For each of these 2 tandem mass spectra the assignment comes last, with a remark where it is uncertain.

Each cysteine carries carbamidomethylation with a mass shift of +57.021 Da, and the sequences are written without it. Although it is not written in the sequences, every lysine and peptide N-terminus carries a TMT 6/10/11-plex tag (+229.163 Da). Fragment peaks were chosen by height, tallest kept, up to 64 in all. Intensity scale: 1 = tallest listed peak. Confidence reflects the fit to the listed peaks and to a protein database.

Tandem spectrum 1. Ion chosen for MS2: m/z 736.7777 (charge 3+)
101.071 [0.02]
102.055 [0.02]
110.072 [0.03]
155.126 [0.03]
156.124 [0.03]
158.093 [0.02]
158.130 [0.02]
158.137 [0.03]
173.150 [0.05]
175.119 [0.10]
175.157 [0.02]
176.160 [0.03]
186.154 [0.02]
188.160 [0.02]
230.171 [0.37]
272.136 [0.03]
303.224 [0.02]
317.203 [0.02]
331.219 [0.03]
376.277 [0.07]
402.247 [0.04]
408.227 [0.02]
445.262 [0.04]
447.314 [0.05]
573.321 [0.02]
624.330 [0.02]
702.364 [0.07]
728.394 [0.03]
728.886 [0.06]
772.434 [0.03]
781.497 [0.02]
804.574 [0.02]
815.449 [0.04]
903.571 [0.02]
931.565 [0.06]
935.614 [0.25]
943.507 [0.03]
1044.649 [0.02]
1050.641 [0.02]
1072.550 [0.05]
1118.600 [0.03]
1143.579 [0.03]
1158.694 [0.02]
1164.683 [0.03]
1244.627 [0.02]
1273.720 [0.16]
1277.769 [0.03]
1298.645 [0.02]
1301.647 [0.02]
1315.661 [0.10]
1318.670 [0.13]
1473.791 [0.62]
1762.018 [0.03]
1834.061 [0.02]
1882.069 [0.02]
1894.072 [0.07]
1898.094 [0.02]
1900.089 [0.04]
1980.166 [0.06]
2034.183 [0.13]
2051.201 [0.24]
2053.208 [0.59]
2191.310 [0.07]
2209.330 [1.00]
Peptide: SQKEINDMKAK
Assignment confidence: very high
Monoisotopic mass: 2207.3119 Da
Intensity explained: 23%
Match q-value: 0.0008
Protein: Cytoskeleton-associated protein 4 (CKAP4, Q07065)
Order not fixed by the main ion series: K3-E4
Annotated peaks:
  101.071 immonium Q
  102.055 immonium E
  230.171 whole tag
  317.203 b1
  376.277 y1
  445.262 b2
  447.314 y2
  804.574 y3
  903.571 a4
  931.565 b4
  935.614 y4
  1044.649 b5
  1050.641 y5
  1158.694 b6
  1164.683 y6
  1273.720 b7
  1277.769 y7
  1762.018 b9

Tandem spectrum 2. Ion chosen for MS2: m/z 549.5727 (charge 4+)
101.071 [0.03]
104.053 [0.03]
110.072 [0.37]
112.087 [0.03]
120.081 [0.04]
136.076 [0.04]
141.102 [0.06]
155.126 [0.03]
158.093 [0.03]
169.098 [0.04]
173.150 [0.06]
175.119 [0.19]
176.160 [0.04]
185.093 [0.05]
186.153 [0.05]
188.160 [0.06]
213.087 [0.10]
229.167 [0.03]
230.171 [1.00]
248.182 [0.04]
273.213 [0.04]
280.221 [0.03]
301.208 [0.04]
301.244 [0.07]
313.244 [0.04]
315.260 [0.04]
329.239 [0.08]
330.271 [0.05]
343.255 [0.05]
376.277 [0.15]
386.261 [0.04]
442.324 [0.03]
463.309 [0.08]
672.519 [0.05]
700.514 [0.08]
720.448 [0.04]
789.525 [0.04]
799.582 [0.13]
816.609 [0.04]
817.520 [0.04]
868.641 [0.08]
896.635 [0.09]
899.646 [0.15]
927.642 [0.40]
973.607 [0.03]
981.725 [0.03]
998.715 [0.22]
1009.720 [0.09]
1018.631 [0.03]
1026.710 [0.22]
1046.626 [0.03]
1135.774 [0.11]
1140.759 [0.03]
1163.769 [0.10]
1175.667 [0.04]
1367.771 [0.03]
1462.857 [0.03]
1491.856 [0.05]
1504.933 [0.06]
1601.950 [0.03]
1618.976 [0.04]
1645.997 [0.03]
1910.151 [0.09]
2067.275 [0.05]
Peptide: IKPVLMM[Oxidation]NKM[Oxidation]DR
Assignment confidence: moderate
Also possible: IKPVLM[Oxidation]M[Oxidation]NKMDR (very low); IKPVLM[Oxidation]MNKM[Oxidation]DR (very low)
Localization is not certain.
Protein: Elongation factor 2 (EEF2, P13639)
Annotated peaks (first sequence):
  104.053 immonium M
  112.087 immonium R-NH3
  158.093 y1-NH3
  175.119 y1
  230.171 whole tag
  315.260 a1
  343.255 b1
  672.519 a2
  700.514 b2
  868.641 a4
  896.635 b4
  981.725 a5
  1009.720 b5
  1140.759 b6

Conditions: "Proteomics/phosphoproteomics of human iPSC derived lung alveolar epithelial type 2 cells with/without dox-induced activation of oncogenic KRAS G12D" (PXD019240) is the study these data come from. Sample organism: Homo sapiens. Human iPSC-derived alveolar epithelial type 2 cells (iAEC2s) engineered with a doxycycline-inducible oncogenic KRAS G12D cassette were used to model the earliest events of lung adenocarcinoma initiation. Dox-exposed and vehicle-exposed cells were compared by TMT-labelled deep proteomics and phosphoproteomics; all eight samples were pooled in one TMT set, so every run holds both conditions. Digested with trypsin. The instrument used was Q Exactive HF-X. Fragment peaks have been charge-reduced to 1+ wherever their charge could be determined.